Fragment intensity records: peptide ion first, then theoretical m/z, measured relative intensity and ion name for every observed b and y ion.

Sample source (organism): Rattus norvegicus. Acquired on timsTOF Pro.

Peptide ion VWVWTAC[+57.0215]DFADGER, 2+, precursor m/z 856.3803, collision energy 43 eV
286.155[10000] "b2"
385.223[6445] "b3"
476.210[7563] "y4"
547.247[3354] "y5"
571.303[5327] "b4"
672.350[7896] "b5"
743.388[3223] "b6"
809.342[3223] "y7"
969.373[4146] "y8"
1040.410[4473] "y9"
1141.458[2830] "y10"
1165.514[658] "b9"
1327.537[3420] "y11"
1426.606[3618] "y12"
1612.685[2302] "y13"

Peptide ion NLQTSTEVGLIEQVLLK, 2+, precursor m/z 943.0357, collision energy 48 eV
774.363[8091] "b7"
842.535[5732] "y7"
1012.640[5620] "y9"
1156.621[9102] "b11"
1240.751[10000] "y11"
1341.799[2922] "y12"
1428.831[4607] "y13"

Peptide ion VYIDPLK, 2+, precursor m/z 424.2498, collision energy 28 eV
263.139[8965] "b2"
357.250[10000] "y3"
472.277[5000] "y4"
491.250[4138] "b4"
585.361[9370] "y5"
748.424[2874] "y6"

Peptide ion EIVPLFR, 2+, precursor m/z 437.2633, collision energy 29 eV
243.134[4233] "b2"
322.187[1581] "y2"
435.271[3674] "y3"
439.255[2140] "b4"
532.324[10000] "y4"
631.393[3022] "y5"
744.477[977] "y6"

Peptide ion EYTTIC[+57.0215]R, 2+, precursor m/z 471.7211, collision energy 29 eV
335.150[1660] "y2"
448.234[6089] "y3"
549.281[7588] "y4"
650.329[10000] "y5"
813.392[909] "y6"